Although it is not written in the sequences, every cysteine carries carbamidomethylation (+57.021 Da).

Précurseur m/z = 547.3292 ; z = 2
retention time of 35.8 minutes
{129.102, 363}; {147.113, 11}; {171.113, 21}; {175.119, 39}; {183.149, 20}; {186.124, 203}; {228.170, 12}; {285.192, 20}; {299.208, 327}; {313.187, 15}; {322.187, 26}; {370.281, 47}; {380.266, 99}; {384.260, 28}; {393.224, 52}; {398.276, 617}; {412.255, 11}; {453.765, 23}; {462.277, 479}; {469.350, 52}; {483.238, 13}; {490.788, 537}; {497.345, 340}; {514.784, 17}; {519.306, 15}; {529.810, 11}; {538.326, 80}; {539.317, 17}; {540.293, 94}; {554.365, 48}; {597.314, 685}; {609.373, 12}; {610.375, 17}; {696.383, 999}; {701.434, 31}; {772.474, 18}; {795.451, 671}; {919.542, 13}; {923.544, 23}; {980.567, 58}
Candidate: IGKVVGFAFR [confident]
Modifications: none; Molecular formula: C53H84N14O11; Share of listed intensity explained: 92%; Precursor neutral mass: 1092.644 Da; Order not shown by the fragments: none
Marked peaks: [(171.11, "b(2)"), (175.12, "y(1)"), (186.12, "internal GK"), (228.17, "internal KV"), (285.19, "internal GKV"), (299.21, "b(3)"), (322.19, "y(2)"), (370.28, "a(4)"), (380.27, "b(4)-H2O"), (384.26, "internal GKVV"), (393.22, "y(3)"), (398.28, "b(4)"), (453.77, "y(8)-NH3++"), (462.28, "y(8)++"), (469.35, "a(5)"), (490.79, "y(9)++"), (497.35, "b(5)"), (538.33, "precursor-H2O++"), (540.29, "y(4)"), (554.37, "b(6)"), (597.31, "y(5)"), (696.38, "y(6)"), (701.43, "b(7)"), (772.47, "b(8)"), (795.45, "y(7)"), (919.54, "b(9)"), (923.54, "y(8)"), (980.57, "y(9)")]

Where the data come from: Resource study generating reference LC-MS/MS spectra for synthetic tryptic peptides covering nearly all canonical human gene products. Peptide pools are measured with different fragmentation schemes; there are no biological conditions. The experiment used HCD for fragmentation. No biological sample was used; the peptides were synthesised.